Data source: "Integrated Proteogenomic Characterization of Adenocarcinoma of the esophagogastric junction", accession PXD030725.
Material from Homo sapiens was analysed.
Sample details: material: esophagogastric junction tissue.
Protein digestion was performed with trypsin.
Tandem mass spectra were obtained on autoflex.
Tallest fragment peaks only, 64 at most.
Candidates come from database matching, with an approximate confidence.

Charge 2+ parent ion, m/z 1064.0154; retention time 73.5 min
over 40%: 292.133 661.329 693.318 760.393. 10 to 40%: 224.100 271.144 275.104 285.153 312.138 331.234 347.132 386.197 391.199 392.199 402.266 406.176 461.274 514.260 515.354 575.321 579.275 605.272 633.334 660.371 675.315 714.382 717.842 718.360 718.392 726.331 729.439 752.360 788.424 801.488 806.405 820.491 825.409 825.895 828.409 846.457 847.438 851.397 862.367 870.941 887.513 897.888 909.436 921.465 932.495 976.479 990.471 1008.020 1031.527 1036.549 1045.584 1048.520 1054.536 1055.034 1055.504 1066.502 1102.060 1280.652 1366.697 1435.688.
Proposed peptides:
#1 LFLSQAGAGSTC(cam)QINTSVC(cam)L, 0.90
Modified residues: carbamidomethylation on C12 and carbamidomethylation on C19
Precursor error: +1.2 ppm
Intensity explained: 22%
Cleavages seen: 9 of 19
Species: Homo sapiens
Explained peaks:
292.133 y2
391.199 y3
579.275 y5
693.318 y6
806.405 y7
461.274 b4
660.371 b6
788.424 b8
932.495 b10
675.315 y6-H2O
828.409 b9-NH3
1055.504 p-NH3^2
Apparently also in the isolation window: NAVTQFVSSM(ox)SASADVLALAK/2 at m/z 1063.54, with b3 285.153, y3 331.234, y4 402.266, b5 514.260, y5 515.354, b6 661.329, b7 760.393, y9 887.513, y11 1045.584